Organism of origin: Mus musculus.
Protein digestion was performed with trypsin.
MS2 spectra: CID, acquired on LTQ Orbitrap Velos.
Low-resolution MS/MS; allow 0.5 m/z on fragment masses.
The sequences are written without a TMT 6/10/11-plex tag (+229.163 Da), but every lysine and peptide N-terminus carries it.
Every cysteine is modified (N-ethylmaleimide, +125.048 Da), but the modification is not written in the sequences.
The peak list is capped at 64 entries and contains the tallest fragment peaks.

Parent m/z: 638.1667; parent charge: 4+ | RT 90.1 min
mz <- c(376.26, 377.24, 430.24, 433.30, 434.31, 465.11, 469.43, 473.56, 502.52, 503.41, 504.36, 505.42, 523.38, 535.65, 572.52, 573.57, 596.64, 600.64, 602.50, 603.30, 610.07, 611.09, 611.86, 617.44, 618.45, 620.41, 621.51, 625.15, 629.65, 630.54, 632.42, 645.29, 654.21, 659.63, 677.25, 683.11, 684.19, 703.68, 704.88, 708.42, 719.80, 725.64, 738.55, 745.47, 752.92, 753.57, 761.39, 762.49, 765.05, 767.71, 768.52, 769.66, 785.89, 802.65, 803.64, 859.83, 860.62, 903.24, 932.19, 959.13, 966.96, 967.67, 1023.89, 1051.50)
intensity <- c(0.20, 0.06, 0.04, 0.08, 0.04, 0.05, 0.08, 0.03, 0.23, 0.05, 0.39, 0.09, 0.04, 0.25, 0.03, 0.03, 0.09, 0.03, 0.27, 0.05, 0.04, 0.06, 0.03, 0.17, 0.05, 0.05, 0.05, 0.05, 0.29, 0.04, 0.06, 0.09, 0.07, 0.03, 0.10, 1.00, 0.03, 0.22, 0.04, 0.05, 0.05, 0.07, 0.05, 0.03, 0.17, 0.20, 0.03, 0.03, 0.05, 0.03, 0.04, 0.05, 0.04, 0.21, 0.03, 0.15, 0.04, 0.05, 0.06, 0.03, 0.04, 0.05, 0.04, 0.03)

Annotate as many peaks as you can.
* 376.26 = y(1)
* 377.24 = y(1) isotope
* 504.36 = y(2)
* 505.42 = y(2) isotope
* 617.44 = y(3)
* 618.45 = y(3) isotope
* 703.68 = b(9) 2+
* 745.47 = y(4)
* 752.92 = b(10) 2+
* 769.66 = a(3)
* 802.65 = b(11) 2+
* 859.83 = b(12) 2+

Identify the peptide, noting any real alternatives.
{"KPIPLLSVVVVNSQLQK": "secure, 99%"}

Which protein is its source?
Acyl-coenzyme A thioesterase THEM4 (Them4, Q3UUI3), residues 176 to 192.

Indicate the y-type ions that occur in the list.
y1, y2, y3 and y4.

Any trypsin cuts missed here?
No missed cleavages.